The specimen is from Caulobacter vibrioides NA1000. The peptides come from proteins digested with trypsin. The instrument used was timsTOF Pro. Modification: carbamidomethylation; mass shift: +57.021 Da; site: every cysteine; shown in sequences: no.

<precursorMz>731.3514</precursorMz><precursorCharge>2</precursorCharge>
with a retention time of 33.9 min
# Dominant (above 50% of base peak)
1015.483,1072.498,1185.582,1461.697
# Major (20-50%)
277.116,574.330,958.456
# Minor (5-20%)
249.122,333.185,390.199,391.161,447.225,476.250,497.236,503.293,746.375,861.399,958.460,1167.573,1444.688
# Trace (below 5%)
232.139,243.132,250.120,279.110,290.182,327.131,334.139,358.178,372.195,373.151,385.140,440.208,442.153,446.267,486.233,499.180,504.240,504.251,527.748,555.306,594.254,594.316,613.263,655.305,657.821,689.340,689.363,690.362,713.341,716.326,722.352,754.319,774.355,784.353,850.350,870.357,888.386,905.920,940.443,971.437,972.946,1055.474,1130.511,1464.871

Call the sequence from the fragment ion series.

Given a precursor m/z of 731.3514 and a charge of 2+, the neutral mass equals 1460.688 Da.

The y series is read from the C-terminus and starts from water plus a proton (19.018):
y2 232.139: +213.121 = a gap that fits G + R, or N + V (order open)
y3 333.185: +101.046 = T
y4 446.267: +113.082 = L/I
y5 503.293: +57.026 = G
y6 574.330: +71.037 = A
y7 689.363: +115.033 = D
y8 746.375: +57.012 = G
y9 861.399: +115.024 = D
y10 958.460: +97.061 = P
y11 1015.483: +57.023 = G
y12 1072.498: +57.015 = G
y13 1185.582: +113.084 = L/I
MH+ exceeds the last y ion by 276.11, corresponding to a gap that fits E + F (order open)

b series | from N-terminus | start H+ (1.007):
b2 277.116: +276.109 = a gap that fits E + F (order open)
b3 390.199: +113.083 = L/I
b4 447.225: +57.026 = G
b5 504.240: +57.015 = G
b7 716.326: +212.086 = a gap that fits D + P (order open)
b9 888.386: +172.060 = a gap that fits D + G (order open)

Together the steps give [276.109]LGGPDGDAGLT[213.121], with each open stretch written as its mass. L is written for L/I.

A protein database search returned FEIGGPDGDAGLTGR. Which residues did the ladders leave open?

276.109 Da is FE, whose residues add up to 276.111.
213.121 Da is GR, whose residues add up to 213.123.
The peptide's calculated mass is 1460.690 Da.

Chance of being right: 0.99
Fragment matches: 232.139: y2 | 243.132: int EI | 249.122: a2 | 277.116: b2 | 327.131: int GGPD | 333.185: y3 | 372.195: b3-H2O | 390.199: b3 | 446.267: y4 | 447.225: b4 | 476.250: a5 | 486.233: b5-H2O | 503.293: y5 | 504.240: b5 | 527.748: y12-H2O 2+ | 574.330: y6 | 657.821: y14 2+ | 689.363: y7 | 716.326: b7 | 722.352: p-H2O 2+ | 746.375: y8 | 861.399: y9 | 870.357: b9-H2O | 888.386: b9 | 940.443: y10-H2O | 958.460: y10 | 1015.483: y11 | 1055.474: y12-NH3 | 1072.498: y12 | 1167.573: y13-H2O | 1185.582: y13 | 1461.697: p